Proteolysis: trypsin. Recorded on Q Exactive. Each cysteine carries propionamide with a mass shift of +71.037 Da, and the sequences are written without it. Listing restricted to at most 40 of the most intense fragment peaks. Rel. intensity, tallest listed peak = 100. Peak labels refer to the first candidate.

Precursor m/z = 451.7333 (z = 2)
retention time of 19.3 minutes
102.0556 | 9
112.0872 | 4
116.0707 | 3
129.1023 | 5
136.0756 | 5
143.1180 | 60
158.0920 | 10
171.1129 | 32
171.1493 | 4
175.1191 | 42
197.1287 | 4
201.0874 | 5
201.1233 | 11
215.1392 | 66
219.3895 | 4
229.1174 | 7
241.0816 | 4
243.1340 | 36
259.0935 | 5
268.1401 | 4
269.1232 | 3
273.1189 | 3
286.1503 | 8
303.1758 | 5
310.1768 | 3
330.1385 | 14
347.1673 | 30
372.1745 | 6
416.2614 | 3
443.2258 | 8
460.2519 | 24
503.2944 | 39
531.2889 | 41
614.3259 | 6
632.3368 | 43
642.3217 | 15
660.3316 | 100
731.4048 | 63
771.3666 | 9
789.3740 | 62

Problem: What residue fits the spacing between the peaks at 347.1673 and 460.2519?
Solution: The step is 113.0846; leucine or isoleucine (L/I) has residue mass 113.0841 and matches it.

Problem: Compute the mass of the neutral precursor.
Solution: 901.452 Da; that is (m/z − 1.00728) times 2.

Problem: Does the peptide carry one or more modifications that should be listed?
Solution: Nope.

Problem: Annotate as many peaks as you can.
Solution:
m/z 175.12: y1 +R
m/z 347.17: y3 +GD
m/z 460.25: y4 +L
m/z 531.29: y5 +A
m/z 660.33: y6 +E
m/z 789.37: y7 +E
m/z 243.13: b2 +IE
m/z 372.17: b3 +E
m/z 158.09: y1-NH3
m/z 273.12: y2-NH3
m/z 330.14: y3-NH3
m/z 642.32: y6-H2O
m/z 771.37: y7-H2O
m/z 215.14: a2
m/z 201.09: int EA
m/z 241.08: int EE-H2O
m/z 259.09: int EE
m/z 102.06: E immonium
m/z 112.09: R-NH3 immonium

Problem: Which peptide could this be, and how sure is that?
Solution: IEEALGDR
Reliability: 99%
Likely co-fragmented peptide: AVVESIQR, charge 2, m/z 451.26; its peaks: b2 171.11, y2 303.18, y3 416.26, y4 503.29, y5 632.34, y6 731.40